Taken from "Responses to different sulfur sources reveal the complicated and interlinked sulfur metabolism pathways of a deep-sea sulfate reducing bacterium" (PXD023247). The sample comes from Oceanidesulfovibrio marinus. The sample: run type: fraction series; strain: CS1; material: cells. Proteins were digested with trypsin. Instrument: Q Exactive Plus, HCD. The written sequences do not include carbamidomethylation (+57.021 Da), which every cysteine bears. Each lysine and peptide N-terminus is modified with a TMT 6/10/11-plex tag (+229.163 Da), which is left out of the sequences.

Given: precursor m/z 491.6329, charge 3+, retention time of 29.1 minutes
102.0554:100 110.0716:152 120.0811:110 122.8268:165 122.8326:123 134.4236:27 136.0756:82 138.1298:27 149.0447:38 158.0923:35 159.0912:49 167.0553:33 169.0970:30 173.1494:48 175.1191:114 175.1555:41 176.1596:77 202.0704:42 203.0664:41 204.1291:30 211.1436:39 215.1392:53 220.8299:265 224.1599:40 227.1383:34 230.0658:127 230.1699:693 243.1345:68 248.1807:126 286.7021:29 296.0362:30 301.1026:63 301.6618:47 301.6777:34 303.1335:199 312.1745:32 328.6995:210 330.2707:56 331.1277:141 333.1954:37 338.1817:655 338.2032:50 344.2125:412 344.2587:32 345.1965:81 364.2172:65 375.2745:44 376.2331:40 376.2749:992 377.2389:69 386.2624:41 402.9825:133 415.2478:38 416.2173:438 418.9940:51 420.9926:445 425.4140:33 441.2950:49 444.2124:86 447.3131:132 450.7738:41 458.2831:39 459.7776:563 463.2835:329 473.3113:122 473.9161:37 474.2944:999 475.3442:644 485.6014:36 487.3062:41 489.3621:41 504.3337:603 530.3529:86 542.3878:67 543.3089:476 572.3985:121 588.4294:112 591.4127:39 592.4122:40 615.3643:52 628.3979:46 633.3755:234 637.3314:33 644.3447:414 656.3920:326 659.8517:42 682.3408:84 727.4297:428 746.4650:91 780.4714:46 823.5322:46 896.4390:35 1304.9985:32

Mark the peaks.
- 376.2749: y1 +K
- 447.3131: y2 +A
- 224.1599: y2^2
- 504.3337: y3 +G
- 633.3755: y4 +E
- 746.4650: y5 +L
- 543.3089: b4
- 656.3920: b5 +L
- 727.4297: b6 +A
- 487.3062: y3-NH3
- 615.3643: y4-H2O
- 628.3979: a5
- 102.0554: imm. E
- 230.1699: tag ion

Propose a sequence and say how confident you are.
AAGNLALEGAK
ID confidence: very strong

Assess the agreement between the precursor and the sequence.
Taking 491.6328 as the calculated m/z, the error equals +0.3 ppm.

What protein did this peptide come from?
DUF4445 domain-containing protein (E8L03_19025, A0ABX6NJQ4), residues 495 to 505; the same sequence is also encoded elsewhere (other genes: 1).

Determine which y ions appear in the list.
y1, y2, y3, y4 and y5.